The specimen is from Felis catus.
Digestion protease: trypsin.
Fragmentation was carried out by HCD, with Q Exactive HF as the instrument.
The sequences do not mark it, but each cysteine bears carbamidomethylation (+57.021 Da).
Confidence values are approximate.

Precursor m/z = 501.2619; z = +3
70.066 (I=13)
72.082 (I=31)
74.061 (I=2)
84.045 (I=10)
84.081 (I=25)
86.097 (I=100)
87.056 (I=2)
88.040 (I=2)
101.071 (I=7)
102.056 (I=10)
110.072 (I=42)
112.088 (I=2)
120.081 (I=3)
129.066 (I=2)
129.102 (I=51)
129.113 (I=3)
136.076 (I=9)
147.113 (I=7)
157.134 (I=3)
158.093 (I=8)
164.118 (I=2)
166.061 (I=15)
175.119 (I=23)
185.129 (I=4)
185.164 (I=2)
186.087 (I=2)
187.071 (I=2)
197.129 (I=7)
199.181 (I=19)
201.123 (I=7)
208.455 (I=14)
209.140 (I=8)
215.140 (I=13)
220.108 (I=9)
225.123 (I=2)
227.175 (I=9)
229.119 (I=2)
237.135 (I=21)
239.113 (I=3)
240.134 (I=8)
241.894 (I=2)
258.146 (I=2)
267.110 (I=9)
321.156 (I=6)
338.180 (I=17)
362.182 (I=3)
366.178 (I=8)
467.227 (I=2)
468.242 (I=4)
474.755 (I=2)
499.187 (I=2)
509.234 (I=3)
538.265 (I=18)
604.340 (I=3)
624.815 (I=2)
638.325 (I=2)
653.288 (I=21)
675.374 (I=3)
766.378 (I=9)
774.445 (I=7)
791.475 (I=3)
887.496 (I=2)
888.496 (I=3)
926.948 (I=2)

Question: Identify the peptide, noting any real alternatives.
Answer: VHELEKLDAEYR
Confidence: almost certain, 99%

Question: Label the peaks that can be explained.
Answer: imm V 72.08 | imm E-H2O 84.05 | imm K-NH3 84.08 | imm L/I 86.10 | imm D 88.04 | imm E 102.06 | imm H 110.07 | imm R-NH3 112.09 | imm R 129.11 | imm Y 136.08 | y1-NH3 158.09 | y1 175.12 | internal-DA 187.07 | internal-LD-CO 201.12 | a2 209.14 | internal-LD 229.12 | b2 237.14 | internal-HE-CO 239.11 | b4 2+ 240.13 | internal-EK 258.15 | internal-HE 267.11 | y2-NH3 321.16 | y2 338.18 | b3 366.18 | y3 467.23 | internal-HELE 509.23 | y4 538.27 | y10-NH3 2+ 624.82 | y5 653.29 | y6 766.38

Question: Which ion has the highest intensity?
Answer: Ion imm L/I is the peak at m/z 86.097: the immonium ion of leucine or isoleucine.